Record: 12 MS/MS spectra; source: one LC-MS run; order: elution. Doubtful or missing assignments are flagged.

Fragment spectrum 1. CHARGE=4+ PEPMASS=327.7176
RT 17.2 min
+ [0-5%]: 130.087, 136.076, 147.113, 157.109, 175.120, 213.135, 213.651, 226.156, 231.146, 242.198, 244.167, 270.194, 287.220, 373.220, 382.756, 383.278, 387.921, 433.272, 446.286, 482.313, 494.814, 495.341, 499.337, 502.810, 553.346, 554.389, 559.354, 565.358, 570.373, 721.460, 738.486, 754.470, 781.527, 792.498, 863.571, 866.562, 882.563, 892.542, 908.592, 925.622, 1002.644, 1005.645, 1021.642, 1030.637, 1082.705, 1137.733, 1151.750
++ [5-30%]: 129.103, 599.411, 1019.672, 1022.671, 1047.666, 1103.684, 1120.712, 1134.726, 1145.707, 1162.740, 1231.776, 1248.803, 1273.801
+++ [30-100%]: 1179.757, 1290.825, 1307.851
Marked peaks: [(129.10, "y1-H2O"), (130.09, "y1-NH3"), (147.11, "y1"), (213.65, "b3(2+)"), (226.16, "y2-H2O"), (242.20, "a2"), (244.17, "y2"), (270.19, "b2"), (387.92, "b10(3+)"), (433.27, "y8-NH3(2+)"), (446.29, "b8-NH3(2+)"), (482.31, "y4-NH3"), (499.34, "y4"), (553.35, "y5-NH3"), (565.36, "b5-NH3"), (570.37, "y5"), (721.46, "b6-NH3"), (738.49, "b6"), (792.50, "b7-NH3"), (882.56, "y8"), (908.59, "b8"), (1021.64, "y9-NH3"), (1047.67, "b9-NH3"), (1134.73, "y10-NH3"), (1151.75, "y10"), (1307.85, "precursor")]
Assignment: RLRGVRAVRPK
P(correct): 90%
Other candidates: nothing close
Calculated monoisotopic mass: 1306.8422 Da
Cleavages seen: 8 of 10
Neutral mass: 1306.841 Da
Order not shown by the fragments: G4-R6

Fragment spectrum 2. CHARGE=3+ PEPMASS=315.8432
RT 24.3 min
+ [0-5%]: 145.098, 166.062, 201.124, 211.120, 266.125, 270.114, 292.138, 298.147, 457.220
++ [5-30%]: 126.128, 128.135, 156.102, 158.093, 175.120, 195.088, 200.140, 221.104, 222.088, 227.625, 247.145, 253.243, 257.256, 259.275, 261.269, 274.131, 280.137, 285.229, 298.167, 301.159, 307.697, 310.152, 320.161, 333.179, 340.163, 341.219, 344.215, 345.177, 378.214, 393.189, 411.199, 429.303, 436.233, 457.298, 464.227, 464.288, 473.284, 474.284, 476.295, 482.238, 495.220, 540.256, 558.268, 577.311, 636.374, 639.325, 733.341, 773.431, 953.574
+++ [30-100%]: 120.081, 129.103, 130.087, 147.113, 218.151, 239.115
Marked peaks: [(120.08, "imm. F"), (129.10, "y1-H2O"), (130.09, "y1-NH3"), (145.10, "a2"), (147.11, "y1"), (200.14, "y2-H2O"), (201.12, "y2-NH3"), (211.12, "int TH-CO"), (218.15, "y2"), (221.10, "int TH-H2O"), (239.12, "int TH"), (247.15, "int FV"), (292.14, "b3-H2O"), (310.15, "b3"), (320.16, "int TAF"), (340.16, "int THT"), (378.21, "y7-H2O(2+)"), (393.19, "b4-H2O"), (411.20, "b4"), (457.22, "int HTAF"), (464.23, "b5-H2O"), (464.29, "y4"), (482.24, "b5"), (636.37, "y6"), (773.43, "y7")]
Assignment: ATHTAFVAK
P(correct): 99%
Other candidates: nothing close
Calculated monoisotopic mass: 944.5080 Da
Cleavages seen: 6 of 8
Neutral mass: 944.508 Da
Order not shown by the fragments: A1-T2, F6-V7

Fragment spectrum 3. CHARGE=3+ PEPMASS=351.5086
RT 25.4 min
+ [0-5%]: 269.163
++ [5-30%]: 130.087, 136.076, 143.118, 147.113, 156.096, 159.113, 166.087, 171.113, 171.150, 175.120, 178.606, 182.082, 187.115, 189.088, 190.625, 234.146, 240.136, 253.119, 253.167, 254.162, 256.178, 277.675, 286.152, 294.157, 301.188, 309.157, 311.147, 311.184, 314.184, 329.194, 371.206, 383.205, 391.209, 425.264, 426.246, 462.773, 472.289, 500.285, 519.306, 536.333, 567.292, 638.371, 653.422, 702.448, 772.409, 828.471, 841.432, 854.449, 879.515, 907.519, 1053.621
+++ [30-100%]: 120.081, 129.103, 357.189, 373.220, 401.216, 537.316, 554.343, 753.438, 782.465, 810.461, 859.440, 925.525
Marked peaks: [(120.08, "imm. F"), (166.09, "y1"), (253.12, "y2"), (286.15, "b2"), (329.19, "a3"), (357.19, "b3"), (567.29, "y5")]
Assignment: REAEARSSF
P(correct): 90%
Other candidates: nothing close
Calculated monoisotopic mass: 1051.5047 Da
Cleavages seen: 5 of 8
Neutral mass: 1051.504 Da
Order not shown by the fragments: R1-E2, A5-S7

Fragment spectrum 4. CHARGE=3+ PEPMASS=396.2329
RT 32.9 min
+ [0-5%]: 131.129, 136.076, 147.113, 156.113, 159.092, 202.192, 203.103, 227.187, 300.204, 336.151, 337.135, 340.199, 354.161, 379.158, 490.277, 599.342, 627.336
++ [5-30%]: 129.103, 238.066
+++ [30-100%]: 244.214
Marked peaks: [(129.10, "y1-H2O"), (136.08, "imm. Y"), (147.11, "y1"), (159.09, "imm. W"), (490.28, "b4"), (599.34, "a5"), (627.34, "b5")]
Assignment: RIYGHWVKK
P(correct): 45%
Other candidates: RLYGHWVKK 45%
Neutral mass: 1185.677 Da

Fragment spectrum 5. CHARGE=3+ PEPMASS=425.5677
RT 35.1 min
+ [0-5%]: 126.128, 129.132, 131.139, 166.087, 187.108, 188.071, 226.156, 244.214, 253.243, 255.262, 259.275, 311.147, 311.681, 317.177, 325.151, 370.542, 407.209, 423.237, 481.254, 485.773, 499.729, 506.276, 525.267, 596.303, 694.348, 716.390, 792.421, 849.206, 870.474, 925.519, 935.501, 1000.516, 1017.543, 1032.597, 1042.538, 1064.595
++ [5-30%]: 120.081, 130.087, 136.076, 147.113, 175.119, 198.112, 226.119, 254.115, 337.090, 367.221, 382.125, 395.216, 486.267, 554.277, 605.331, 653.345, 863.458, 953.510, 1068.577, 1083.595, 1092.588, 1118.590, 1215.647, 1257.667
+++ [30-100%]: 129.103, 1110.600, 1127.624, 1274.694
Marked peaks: [(120.08, "imm. F"), (166.09, "y1"), (198.11, "b3(2+)"), (311.68, "b5(2+)"), (367.22, "a3"), (395.22, "b3"), (423.24, "y3"), (554.28, "y4"), (605.33, "b5-NH3"), (653.35, "y5"), (792.42, "y6-NH3"), (863.46, "y7-NH3"), (925.52, "a8"), (935.50, "b8-H2O"), (953.51, "b8"), (1000.52, "y8-NH3"), (1017.54, "y8"), (1092.59, "b9-NH3"), (1118.59, "y9"), (1274.69, "precursor")]
Assignment: RTHARVMTRF
P(correct): 99%
Other candidates: nothing close
Calculated monoisotopic mass: 1273.6826 Da
Cleavages seen: 8 of 9
Neutral mass: 1273.681 Da
Order not shown by the fragments: A4-R5

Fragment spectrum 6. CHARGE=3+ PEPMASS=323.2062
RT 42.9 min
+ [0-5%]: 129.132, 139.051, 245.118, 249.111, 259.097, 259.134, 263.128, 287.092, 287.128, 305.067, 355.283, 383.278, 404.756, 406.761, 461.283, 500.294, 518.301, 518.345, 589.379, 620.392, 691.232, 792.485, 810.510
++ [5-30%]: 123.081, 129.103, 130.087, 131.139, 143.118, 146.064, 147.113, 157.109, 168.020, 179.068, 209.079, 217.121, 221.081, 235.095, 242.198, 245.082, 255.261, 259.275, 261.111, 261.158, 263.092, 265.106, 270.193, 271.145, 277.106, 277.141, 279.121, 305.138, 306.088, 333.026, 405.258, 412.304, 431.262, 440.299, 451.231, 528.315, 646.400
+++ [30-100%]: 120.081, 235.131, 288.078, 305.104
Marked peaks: [(129.10, "y1-H2O"), (130.09, "y1-NH3"), (147.11, "y1"), (242.20, "a2"), (261.16, "y2"), (270.19, "b2"), (355.28, "a3"), (383.28, "b3"), (412.30, "a4"), (431.26, "y4"), (440.30, "b4"), (528.32, "y5")]
Assignment: RILGPGLNK
P(correct): 90%
Other candidates: nothing close
Calculated monoisotopic mass: 966.5974 Da
Cleavages seen: 6 of 8
Neutral mass: 966.597 Da
Order not shown by the fragments: R1-I2, G6-L7

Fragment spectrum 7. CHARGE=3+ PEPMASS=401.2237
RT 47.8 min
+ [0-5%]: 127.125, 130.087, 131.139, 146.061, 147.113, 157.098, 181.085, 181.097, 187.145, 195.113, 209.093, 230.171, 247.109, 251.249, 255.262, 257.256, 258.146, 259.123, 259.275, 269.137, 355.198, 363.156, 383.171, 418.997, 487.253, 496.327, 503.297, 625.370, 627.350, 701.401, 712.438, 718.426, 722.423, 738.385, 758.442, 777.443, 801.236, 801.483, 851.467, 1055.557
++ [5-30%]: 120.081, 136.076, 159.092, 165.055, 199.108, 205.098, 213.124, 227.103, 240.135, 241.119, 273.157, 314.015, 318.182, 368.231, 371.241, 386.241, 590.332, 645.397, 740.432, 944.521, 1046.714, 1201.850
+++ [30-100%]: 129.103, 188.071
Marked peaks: [(159.09, "imm. W"), (205.10, "y1"), (240.14, "b2-H2O"), (241.12, "b2-NH3"), (258.15, "b2"), (273.16, "int KSG"), (318.18, "y2"), (355.20, "b3"), (386.24, "int SGKL"), (503.30, "y4"), (590.33, "y5"), (627.35, "int PEKSGK"), (701.40, "y6-NH3"), (718.43, "y6"), (738.39, "b7-H2O"), (944.52, "y8"), (1055.56, "y9-H2O")]
Assignment: KEPEKSGKLW
P(correct): 99%
Other candidates: nothing close
Calculated monoisotopic mass: 1200.6503 Da
Cleavages seen: 7 of 9
Neutral mass: 1200.649 Da
Order not shown by the fragments: K1-E2, G7-K8

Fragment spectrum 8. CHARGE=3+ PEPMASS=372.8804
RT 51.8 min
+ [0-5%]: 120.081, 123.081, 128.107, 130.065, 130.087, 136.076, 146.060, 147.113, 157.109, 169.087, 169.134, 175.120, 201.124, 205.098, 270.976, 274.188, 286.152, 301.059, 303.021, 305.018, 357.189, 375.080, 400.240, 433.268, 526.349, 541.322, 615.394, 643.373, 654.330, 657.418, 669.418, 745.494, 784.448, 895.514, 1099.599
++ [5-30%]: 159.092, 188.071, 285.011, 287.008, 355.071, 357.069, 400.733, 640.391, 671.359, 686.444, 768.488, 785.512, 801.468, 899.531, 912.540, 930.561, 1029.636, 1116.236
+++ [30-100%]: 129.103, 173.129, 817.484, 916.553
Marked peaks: none made
Assignment: not identified
Neutral mass: 1115.619 Da

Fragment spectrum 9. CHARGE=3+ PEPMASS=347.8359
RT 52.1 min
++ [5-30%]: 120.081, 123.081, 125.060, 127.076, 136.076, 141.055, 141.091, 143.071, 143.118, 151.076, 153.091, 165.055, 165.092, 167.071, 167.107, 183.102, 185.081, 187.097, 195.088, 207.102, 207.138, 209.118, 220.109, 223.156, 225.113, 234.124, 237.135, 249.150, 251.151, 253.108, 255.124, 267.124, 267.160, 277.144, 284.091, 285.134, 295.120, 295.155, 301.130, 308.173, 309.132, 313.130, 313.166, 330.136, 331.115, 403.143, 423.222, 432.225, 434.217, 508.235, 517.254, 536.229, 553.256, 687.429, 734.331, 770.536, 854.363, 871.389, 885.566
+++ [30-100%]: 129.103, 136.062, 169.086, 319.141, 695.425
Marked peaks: [(136.08, "imm. Y"), (143.12, "a2"), (183.10, "b4(2+)"), (301.13, "y2-H2O"), (308.17, "b3"), (319.14, "y2"), (432.23, "y3"), (734.33, "y6"), (854.36, "y7-NH3"), (871.39, "y7")]
Assignment: AVHGNMLHY
P(correct): 90%
Other candidates: nothing close
Calculated monoisotopic mass: 1040.4862 Da
Cleavages seen: 5 of 8
Neutral mass: 1040.486 Da
Order not shown by the fragments: A1-V2, N5-M6, H8-Y9

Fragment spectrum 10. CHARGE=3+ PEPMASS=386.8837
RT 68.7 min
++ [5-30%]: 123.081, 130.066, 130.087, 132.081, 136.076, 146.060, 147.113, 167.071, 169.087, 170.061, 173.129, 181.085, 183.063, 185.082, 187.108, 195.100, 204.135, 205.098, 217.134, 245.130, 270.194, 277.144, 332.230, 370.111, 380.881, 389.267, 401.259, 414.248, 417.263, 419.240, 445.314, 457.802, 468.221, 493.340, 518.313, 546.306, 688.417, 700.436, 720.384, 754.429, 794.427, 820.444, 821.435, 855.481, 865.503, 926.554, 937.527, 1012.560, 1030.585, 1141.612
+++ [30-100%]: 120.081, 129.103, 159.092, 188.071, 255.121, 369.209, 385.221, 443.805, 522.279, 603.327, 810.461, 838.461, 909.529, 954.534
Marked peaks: [(159.09, "imm. W"), (205.10, "y1"), (369.21, "b6-NH3(2+)"), (380.88, "precursor-H2O(3+)"), (419.24, "b7-H2O(2+)"), (468.22, "b4-NH3"), (754.43, "b6"), (838.46, "b7-NH3"), (855.48, "b7"), (926.55, "a8"), (937.53, "b8-NH3"), (954.53, "b8"), (1012.56, "y8-H2O"), (1030.59, "y8")]
Assignment: QERALRTVW
P(correct): 95%
Other candidates: nothing close
Calculated monoisotopic mass: 1157.6305 Da
Cleavages seen: 4 of 8
Neutral mass: 1157.629 Da
Order not shown by the fragments: E2-R6
Probable co-eluting peptide: RLFEGIIKGK, charge 3, m/z 387.58; its peaks: y1 147.11, y2 204.14, b2 270.19, y3 332.23, b3 417.26, y4 445.31, b4 546.31, b5 603.33

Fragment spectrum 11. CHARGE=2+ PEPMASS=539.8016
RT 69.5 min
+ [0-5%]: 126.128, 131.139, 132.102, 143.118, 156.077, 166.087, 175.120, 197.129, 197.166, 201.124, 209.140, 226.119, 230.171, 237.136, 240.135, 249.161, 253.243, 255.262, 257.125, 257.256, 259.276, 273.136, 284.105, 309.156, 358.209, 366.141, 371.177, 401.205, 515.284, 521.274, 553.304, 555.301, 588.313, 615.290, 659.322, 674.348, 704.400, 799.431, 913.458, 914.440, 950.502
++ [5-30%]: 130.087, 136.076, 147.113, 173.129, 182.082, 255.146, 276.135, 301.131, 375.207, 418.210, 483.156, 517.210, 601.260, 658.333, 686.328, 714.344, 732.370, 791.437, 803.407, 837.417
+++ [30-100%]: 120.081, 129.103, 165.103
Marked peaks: [(129.10, "y1-H2O"), (130.09, "y1-NH3"), (136.08, "imm. Y"), (147.11, "y1"), (375.21, "y3"), (674.35, "y6"), (704.40, "b6"), (837.42, "y7"), (950.50, "y8")]
Assignment: KLYLADPMK
P(correct): 90%
Other candidates: nothing close
Calculated monoisotopic mass: 1077.5893 Da
Cleavages seen: 5 of 8
Neutral mass: 1077.589 Da
Order not shown by the fragments: L4-D6, P7-M8

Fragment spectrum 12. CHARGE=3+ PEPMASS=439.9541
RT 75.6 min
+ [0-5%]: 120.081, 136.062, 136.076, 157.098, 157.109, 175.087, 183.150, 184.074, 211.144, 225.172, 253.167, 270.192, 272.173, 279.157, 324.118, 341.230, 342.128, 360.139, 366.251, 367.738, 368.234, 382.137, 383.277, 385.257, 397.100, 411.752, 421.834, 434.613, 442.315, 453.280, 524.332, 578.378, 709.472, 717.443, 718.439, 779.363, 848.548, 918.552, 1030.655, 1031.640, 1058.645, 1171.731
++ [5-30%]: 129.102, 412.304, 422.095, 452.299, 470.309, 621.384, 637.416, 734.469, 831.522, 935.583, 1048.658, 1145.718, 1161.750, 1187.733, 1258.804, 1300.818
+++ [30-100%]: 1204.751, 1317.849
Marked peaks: none made
Assignment: none found
Neutral mass: 1316.840 Da

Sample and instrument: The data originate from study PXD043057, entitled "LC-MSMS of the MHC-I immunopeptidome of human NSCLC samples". Sample organism: Homo sapiens. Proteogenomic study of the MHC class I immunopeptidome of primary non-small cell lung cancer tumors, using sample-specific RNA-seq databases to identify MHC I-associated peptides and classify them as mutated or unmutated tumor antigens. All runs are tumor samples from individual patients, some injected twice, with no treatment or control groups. Conditions of this sample: material: lung tumor tissue; clinical group: non-small cell lung carcinoma; extract: MHC class I immunoprecipitation (W6/32), eluted peptides. Measurement was carried out with no protease digestion. Instrument: orbitrap.